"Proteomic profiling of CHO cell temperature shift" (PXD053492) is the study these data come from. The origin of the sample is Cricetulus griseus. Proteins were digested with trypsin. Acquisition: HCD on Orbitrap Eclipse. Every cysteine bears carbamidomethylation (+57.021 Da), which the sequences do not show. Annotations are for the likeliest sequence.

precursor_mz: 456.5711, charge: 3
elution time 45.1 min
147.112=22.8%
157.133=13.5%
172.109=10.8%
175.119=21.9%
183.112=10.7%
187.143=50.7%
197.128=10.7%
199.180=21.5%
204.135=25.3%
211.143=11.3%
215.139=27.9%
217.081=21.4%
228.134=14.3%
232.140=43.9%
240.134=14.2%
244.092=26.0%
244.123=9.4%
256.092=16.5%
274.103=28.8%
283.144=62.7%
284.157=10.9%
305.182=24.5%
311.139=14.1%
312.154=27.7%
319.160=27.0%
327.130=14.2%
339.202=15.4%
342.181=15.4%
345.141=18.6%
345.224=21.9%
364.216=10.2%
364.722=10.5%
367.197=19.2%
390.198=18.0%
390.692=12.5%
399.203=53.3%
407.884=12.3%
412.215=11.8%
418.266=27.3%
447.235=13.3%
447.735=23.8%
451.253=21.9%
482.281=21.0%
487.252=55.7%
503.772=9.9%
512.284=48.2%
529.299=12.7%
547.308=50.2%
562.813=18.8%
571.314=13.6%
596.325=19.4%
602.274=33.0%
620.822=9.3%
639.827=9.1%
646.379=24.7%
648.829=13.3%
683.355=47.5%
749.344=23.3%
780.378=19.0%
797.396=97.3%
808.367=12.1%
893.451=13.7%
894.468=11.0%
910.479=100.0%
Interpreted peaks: 175.119 (y1 +R); 232.140 (y2 +G); 345.224 (y3 +I); 482.281 (y4 +H); 596.325 (y5 +N); 683.355 (y6 +S); 342.181 (y6++); 797.396 (y7 +N); 399.203 (y7++); 910.479 (y8 +L); 512.284 (y9++ +I); 562.813 (y10++ +T); 648.829 (y12++ +GD); 244.092 (b3 +AGD); 345.141 (b4 +T); 571.314 (b6 +IL); 780.378 (y7-NH3); 390.198 (y7-H2O++); 390.692 (y7-NH3++); 893.451 (y8-NH3); 447.235 (y8-NH3++); 503.772 (y9-NH3++); 639.827 (y12-H2O++); 327.130 (b4-H2O); 187.143 (int TI-CO); 197.128 (int TI-H2O); 215.139 (int TI); 217.081 (int DT); 228.134 (int LN); 256.092 (int GDT-H2O); 274.103 (int GDT)
First choice: AGDTILNSNHIGR
ID confidence: 0.99
Mods: none
Calculated mass: 1366.6953 Da
Mass error: -2.8 ppm
Backbone bonds with an ion: 11 of 12
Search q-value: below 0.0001
Measured neutral mass: 1366.691 Da